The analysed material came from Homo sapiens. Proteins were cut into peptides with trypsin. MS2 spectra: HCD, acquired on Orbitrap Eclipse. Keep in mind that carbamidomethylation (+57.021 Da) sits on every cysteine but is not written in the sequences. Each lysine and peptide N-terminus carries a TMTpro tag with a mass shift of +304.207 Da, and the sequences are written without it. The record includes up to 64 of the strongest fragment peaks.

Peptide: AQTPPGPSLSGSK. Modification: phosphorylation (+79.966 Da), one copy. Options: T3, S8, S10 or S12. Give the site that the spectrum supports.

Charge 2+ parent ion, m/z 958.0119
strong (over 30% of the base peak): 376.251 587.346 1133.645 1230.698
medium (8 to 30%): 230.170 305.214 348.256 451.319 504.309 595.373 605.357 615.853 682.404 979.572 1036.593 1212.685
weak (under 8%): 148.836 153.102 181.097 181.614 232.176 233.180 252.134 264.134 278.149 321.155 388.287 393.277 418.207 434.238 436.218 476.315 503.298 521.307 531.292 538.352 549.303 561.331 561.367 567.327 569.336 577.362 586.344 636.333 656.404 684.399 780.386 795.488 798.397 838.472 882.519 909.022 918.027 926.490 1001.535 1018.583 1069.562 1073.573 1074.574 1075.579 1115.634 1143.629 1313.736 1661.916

It is T3, and not S8, that fits y8 at 1036.593, y9 at 1133.645 and y10 at 1230.698. Judged by y8 at 1036.593, y9 at 1133.645 and y10 at 1230.698, the fit is to T3 and not to S10. The ion evidence from y8 at 1036.593, y9 at 1133.645 and y10 at 1230.698 matches a modified T3 and not a modification on S12. The modification is assigned to T3: AQT[+79.9663]PPGPSLSGSK.

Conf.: 0.99
Peak assignments:
- 451.319: y1 +K
- 538.352: y2 +S
- 595.373: y3 +G
- 682.404: y4 +S
- 795.488: y5 +L
- 882.519: y6 +S
- 979.572: y7 +P
- 1036.593: y8 +G
- 1133.645: y9 +P
- 567.327: y9++
- 1230.698: y10 +P
- 615.853: y10++
- 376.251: b1 +A
- 504.309: b2 +Q
- 577.362: y3-H2O
- 1018.583: y8-H2O
- 1115.634: y9-H2O
- 1212.685: y10-H2O
- 1313.736: y11-H3PO4
- 587.346: b3-H3PO4
- 684.399: b4-H3PO4
- 838.472: b6-H3PO4
- 348.256: a1
- 476.315: a2
- 909.022: prec-H3PO4++
- 252.134: PPG internal
- 436.218: PPGPS internal
- 549.303: PPGPSL internal
- 305.214: whole tag